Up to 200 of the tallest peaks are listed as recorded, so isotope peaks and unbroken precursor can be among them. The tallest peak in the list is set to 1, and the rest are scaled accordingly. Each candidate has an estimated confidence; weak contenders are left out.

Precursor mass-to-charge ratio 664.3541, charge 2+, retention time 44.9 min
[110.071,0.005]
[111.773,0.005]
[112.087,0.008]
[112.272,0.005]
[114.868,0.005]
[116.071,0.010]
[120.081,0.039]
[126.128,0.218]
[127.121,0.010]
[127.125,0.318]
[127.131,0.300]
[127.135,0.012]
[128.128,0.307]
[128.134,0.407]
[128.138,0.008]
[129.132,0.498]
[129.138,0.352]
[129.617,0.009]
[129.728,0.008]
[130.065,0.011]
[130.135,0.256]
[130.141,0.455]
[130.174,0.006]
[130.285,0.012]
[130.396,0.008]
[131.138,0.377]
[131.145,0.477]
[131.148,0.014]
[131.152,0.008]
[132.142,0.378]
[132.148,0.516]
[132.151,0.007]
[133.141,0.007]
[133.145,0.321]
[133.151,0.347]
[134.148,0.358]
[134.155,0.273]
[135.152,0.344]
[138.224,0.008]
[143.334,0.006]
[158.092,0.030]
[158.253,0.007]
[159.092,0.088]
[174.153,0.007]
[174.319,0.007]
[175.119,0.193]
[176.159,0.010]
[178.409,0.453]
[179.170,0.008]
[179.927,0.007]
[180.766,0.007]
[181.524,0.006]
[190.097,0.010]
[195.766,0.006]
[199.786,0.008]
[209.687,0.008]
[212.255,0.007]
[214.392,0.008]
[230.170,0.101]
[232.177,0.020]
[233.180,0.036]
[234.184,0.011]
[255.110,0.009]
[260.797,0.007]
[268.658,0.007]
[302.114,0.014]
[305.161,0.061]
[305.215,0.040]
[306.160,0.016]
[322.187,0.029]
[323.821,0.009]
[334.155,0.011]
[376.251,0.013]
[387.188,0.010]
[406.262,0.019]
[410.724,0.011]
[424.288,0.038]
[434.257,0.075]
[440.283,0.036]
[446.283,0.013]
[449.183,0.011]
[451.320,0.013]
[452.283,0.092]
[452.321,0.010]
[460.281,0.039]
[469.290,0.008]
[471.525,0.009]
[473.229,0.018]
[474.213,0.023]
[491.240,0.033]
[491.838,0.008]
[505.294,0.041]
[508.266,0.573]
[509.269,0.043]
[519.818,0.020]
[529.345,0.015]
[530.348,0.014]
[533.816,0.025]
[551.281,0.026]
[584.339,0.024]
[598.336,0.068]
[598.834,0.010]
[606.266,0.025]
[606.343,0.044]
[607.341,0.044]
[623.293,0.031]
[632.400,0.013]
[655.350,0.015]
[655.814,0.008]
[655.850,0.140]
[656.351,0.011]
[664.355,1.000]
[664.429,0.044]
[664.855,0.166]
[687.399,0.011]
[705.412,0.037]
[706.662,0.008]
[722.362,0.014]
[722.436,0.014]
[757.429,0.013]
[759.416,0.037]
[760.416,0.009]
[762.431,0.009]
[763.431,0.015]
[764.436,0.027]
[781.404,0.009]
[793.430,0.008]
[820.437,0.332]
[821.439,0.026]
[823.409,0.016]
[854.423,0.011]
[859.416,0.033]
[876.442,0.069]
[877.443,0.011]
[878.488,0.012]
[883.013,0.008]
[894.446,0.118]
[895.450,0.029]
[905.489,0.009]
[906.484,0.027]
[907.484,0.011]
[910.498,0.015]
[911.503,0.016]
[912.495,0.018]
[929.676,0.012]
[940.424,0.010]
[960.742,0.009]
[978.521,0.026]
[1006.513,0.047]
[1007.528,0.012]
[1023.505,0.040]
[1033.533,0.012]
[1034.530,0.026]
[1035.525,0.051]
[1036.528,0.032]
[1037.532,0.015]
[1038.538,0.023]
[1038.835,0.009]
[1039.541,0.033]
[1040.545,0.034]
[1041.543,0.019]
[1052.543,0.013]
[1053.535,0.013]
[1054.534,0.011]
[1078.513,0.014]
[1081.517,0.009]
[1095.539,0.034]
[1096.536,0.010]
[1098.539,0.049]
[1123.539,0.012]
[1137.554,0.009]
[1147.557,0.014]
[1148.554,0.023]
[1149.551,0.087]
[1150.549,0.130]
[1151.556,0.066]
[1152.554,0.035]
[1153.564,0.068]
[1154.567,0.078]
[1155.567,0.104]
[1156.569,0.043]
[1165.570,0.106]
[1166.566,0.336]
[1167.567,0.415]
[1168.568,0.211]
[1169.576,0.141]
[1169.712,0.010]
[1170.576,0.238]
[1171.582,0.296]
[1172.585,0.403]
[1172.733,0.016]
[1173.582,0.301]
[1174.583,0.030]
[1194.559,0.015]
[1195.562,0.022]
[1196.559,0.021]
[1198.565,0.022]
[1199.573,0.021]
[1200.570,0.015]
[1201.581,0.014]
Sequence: [+304.2071]-EATVDWFR - 99%
Molecular formula: C55[13C]7H91N13[15N]2O17
Calculated monoisotopic mass: 1326.6893 Da
Intensity explained: 63%
Bond coverage: 7 of 7
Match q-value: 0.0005
Termini: one end was not made by the enzyme
Residues whose order the peaks leave open: none
Peak annotations:
- 112.087: Imm-R-NH3
- 120.081: Imm-F
- 126.128: reporter
- 127.121: reporter
- 127.125: reporter
- 127.131: reporter
- 127.135: reporter
- 128.128: reporter
- 128.134: reporter
- 128.138: reporter
- 129.132: reporter
- 129.138: reporter
- 130.135: reporter
- 130.141: reporter
- 131.138: reporter
- 131.145: reporter
- 131.148: reporter
- 132.142: reporter
- 132.148: reporter
- 132.151: reporter
- 133.141: reporter
- 133.145: reporter
- 133.151: reporter
- 134.148: reporter
- 134.155: reporter
- 135.152: reporter
- 158.092: y1-NH3
- 159.092: Imm-W
- 175.119: y1
- 305.161: y2-NH3
- 305.215: intact tag
- 322.187: y2
- 387.188: internal-ATVD
- 406.262: a1
- 434.257: b1
- 449.183: internal-DWF
- 491.240: y3-NH3
- 505.294: b2
- 508.266: y3
- 509.269: y3 M+1
- 606.266: y4-NH3
- 606.343: b3
- 623.293: y4
- 655.350: prec-H2O^2+
- 664.355: prec^2+
- 664.855: prec^2+ M+1
- 687.399: b4-H2O
- 705.412: b4
- 722.362: y5
- 820.437: b5
- 821.439: b5 M+1
- 823.409: y6
- 876.442: y7-H2O
- 877.443: y7-H2O M+1
- 894.446: y7
- 895.450: y7 M+1
- 978.521: a6
- 1006.513: b6

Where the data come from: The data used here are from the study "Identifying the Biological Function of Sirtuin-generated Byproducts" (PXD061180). Organism(s): Homo sapiens. Experimental condition: strain: HCT116; material: cell lysate; extract: soluble fraction after 48-58 °C heat gradient; multiplexed treatments: water control, O-acetyl-ADP-ribose, ADP-ribose, nicotinamide, NAD, AMP (1 mM each). The sample was digested using trypsin. Instrument: Orbitrap Fusion Lumos (fragmentation by HCD).